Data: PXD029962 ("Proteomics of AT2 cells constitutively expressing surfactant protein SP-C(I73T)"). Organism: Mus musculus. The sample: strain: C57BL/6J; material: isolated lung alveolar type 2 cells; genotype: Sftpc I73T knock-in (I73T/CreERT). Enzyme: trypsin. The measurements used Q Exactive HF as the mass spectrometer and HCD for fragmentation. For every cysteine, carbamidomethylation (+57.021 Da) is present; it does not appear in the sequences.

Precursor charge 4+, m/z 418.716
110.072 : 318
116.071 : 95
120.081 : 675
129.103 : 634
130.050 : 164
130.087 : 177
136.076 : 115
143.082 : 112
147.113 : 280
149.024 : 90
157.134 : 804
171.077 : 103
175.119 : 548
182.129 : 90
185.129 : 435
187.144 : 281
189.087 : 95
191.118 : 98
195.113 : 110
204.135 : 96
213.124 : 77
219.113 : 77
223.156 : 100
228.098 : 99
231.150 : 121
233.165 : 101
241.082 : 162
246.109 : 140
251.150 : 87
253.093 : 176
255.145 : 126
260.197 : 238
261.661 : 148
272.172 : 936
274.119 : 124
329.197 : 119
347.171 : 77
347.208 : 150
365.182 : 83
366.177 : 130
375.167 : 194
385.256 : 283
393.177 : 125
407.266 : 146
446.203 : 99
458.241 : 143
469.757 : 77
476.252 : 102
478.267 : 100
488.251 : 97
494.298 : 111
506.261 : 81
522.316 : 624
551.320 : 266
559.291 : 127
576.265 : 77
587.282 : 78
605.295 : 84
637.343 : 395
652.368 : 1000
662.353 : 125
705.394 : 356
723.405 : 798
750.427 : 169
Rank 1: KAFEEESTLN[Deamidated]HIPR
Reliability: 0.99
Mods: deamidation on N10
Elemental formula: C73H114N20O25
Matched intensity: 36%
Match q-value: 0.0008
Taxon: Mus musculus
Precursor neutral mass: 1670.835 Da
Order taken from the database: K1-F3, S7-T8
Identified fragments:
110.072 Imm-H
120.081 Imm-F
175.119 y1
182.129 b2-H2O
255.145 y2-NH3
261.661 y4^2
272.172 y2
329.197 b3-H2O
347.208 b3
366.177 internal LN[Deamidated]H
385.256 y3
458.241 b4-H2O
469.757 y8^2
476.252 b4
522.316 y4
587.282 b5-H2O
605.295 b5
637.343 y5
750.427 y6